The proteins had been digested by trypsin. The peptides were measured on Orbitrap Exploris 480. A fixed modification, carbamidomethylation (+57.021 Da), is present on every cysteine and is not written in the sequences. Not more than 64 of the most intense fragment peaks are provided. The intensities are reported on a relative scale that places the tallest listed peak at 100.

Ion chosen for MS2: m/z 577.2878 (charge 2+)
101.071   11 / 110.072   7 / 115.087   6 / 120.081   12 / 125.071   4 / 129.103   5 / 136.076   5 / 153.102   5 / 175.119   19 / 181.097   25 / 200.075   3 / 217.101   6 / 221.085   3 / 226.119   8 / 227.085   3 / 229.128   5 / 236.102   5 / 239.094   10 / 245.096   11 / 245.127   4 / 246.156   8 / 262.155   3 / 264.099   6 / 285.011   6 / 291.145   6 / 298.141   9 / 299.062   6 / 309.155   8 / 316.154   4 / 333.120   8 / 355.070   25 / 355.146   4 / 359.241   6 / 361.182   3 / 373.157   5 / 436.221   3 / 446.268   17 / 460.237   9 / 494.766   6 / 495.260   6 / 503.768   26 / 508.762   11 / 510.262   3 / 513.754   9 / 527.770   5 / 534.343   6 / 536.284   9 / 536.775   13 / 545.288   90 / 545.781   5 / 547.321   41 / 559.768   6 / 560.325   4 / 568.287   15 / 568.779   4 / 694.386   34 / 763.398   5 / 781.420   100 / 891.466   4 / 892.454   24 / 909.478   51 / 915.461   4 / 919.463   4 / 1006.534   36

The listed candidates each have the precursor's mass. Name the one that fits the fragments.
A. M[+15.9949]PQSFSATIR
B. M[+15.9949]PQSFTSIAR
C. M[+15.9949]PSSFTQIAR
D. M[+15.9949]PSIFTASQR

Answer B: M[+15.9949]PQSFTSIAR. b and y ions with a match: 9 for A, 12 for B, 7 for C and 5 for D.

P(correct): 99%
Fragment assignments: 101.07 = Imm-Q, 120.08 = Imm-F, 175.12 = y1, 181.10 = b2-64, 217.10 = a2, 226.12 = internal PQ, 227.09 = b2-18, 229.13 = y2-17, 245.10 = b2, 246.16 = y2, 309.16 = b3-64, 355.15 = b3-18, 359.24 = y3, 373.16 = b3, 446.27 = y4, 494.77 = y9-18^2, 495.26 = y9-17^2, 503.77 = y9^2, 545.29 = prec-64^2, 547.32 = y5, 568.29 = prec-18^2, 568.78 = prec-17^2, 694.39 = y6, 781.42 = y7, 891.47 = y8-18, 892.45 = y8-17, 909.48 = y8, 915.46 = b9-64, 1006.53 = y9